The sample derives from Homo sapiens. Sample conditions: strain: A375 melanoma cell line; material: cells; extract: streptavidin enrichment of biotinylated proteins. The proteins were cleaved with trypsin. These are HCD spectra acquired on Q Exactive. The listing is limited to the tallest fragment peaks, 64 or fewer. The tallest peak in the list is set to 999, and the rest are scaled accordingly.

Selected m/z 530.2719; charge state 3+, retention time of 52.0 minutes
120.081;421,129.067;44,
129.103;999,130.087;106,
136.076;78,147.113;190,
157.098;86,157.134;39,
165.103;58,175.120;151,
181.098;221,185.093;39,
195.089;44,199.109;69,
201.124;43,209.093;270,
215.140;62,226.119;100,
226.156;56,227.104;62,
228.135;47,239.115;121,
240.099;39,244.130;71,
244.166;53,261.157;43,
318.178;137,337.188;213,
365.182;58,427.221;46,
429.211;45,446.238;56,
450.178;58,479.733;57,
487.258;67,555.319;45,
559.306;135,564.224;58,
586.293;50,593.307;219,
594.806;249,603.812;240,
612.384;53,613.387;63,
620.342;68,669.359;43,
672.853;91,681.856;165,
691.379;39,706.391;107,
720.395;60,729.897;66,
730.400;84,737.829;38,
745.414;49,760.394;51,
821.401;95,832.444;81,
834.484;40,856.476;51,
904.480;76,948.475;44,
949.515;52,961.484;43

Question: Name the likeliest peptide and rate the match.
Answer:
  EPGVEQDKIFQGNK (almost certain)

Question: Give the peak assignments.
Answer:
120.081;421 immonium F,129.067;44 ?,
129.103;999 y1-H2O,130.087;106 y1-NH3,
136.076;78 ?,147.113;190 y1,
157.098;86 internal-GV,157.134;39 ?,
165.103;58 ?,175.120;151 ?,
181.098;221 ?,185.093;39 ?,
195.089;44 ?,199.109;69 a2,
201.124;43 ?,209.093;270 b2-H2O,
215.140;62 ?,226.119;100 ?,
226.156;56 ?,227.104;62 b2,
228.135;47 ?,239.115;121 ?,
240.099;39 ?,244.130;71 y2-NH3,
244.166;53 ?,261.157;43 y2,
318.178;137 y3,337.188;213 ?,
365.182;58 b4-H2O,427.221;46 ?,
429.211;45 y4-NH3,446.238;56 y4,
450.178;58 ?,479.733;57 ?,
487.258;67 y13³⁺,555.319;45 ?,
559.306;135 ?,564.224;58 ?,
586.293;50 ?,593.307;219 y5,
594.806;249 y10-H2O²⁺,603.812;240 y10²⁺,
612.384;53 ?,613.387;63 ?,
620.342;68 ?,669.359;43 ?,
672.853;91 y12-H2O²⁺,681.856;165 y12²⁺,
691.379;39 ?,706.391;107 y6,
720.395;60 ?,729.897;66 ?,
730.400;84 ?,737.829;38 ?,
745.414;49 ?,760.394;51 ?,
821.401;95 ?,832.444;81 ?,
834.484;40 y7,856.476;51 ?,
904.480;76 ?,948.475;44 ?,
949.515;52 y8,961.484;43 ?